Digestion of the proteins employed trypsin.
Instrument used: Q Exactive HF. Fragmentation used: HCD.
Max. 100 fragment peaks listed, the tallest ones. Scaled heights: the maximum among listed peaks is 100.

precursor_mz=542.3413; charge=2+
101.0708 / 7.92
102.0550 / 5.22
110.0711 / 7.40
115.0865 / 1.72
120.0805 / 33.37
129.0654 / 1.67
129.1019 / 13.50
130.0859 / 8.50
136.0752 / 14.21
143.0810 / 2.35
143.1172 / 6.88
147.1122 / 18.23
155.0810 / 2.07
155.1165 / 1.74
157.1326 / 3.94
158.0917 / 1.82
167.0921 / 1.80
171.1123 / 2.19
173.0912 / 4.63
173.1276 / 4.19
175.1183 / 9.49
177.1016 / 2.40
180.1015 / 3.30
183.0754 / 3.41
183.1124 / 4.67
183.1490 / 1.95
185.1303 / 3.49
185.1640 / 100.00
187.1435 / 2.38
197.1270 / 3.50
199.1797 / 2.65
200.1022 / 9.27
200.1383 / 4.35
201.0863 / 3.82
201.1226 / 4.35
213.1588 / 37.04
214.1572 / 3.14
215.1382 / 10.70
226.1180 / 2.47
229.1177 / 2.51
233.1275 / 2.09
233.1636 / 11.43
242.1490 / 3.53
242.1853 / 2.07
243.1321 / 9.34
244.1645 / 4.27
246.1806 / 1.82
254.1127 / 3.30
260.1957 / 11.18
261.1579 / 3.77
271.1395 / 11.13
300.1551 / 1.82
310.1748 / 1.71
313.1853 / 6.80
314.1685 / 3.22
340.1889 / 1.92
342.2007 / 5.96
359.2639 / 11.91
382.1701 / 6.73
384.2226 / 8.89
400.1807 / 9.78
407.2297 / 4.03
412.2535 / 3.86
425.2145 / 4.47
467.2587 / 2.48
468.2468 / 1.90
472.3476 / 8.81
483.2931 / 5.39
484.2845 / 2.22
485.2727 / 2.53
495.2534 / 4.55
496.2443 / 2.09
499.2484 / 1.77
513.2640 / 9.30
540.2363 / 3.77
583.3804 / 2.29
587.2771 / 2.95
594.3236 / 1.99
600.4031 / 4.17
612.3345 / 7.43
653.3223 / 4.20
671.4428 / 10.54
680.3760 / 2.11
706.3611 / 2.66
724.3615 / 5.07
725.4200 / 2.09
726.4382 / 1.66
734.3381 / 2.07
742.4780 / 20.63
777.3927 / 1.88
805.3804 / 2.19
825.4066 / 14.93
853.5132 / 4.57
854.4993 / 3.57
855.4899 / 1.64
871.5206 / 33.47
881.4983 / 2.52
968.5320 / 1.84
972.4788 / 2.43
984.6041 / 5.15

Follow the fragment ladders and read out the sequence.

The precursor m/z of 542.3413 at charge 2+ translates to a neutral mass of 1082.668 Da.

Reading the y ions from the C-terminus, with water plus a proton (19.018) as the start:
y1 147.1122: +128.0944 = K
y2 260.1957: +113.0835 = L/I
y3 359.2639: +99.0682 = V
y4 472.3476: +113.0837 = L/I
y5 600.4031: +128.0555 = Q
y6 671.4428: +71.0397 = A
y7 742.4780: +71.0352 = A
y8 871.5206: +129.0426 = E
y9 984.6041: +113.0835 = L/I
Final y -> MH+: 99.07 = V

Starting from a proton (1.007), the b series reads from the N-terminus:
b2 213.1588: +212.1515 = possibly L/I + V (order not shown)
b3 342.2007: +129.0419 = E
b? 612.3345: +270.1338 = possibly N + R (order not shown)
b? 725.4200: +113.0855 = L/I
Remainder from the last b ion to MH+ minus water: 340.24 = an unresolved gap

matched_peptide = VLEAAQIVLK; calculated_mass = 1082.670 Da. The steps do not tell L from I, so the letters chosen there are not shown by the ladders.

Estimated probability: 0.99
Peaks accounted for:
imm Q 101.07
imm E 102.06
int. AA-28 115.09
y1-18 129.10
y1-17 130.09
int. AA 143.08
y1 147.11
int. EA-28 173.09
int. EA-18 183.08
a2 185.16
int. AQ 200.10
int. EA 201.09
b2 213.16
int. LE-28 215.14
int. QI 242.15
y2-18 242.19
int. LE 243.13
y2 260.20
int. AAQ 271.14
int. AQI 313.19
int. LEA 314.17
b3 342.20
y3 359.26
int. AAQI 384.22
int. EAAQ 400.18
int. AQIV 412.25
y4 472.35
y5-17 583.38
b6-18 594.32
y5 600.40
b6 612.33
y6 671.44
b7 725.42
y7 742.48
y8-18 853.51
y8-17 854.50
y8 871.52
y9 984.60
Likely interfering peptide: LFTALDSYR, charge 2, m/z 543.28; its peaks: y1 175.12, b2 261.16, y3 425.21, y4 540.24, y5 653.32, y6 724.36, y7 825.41, y8 972.48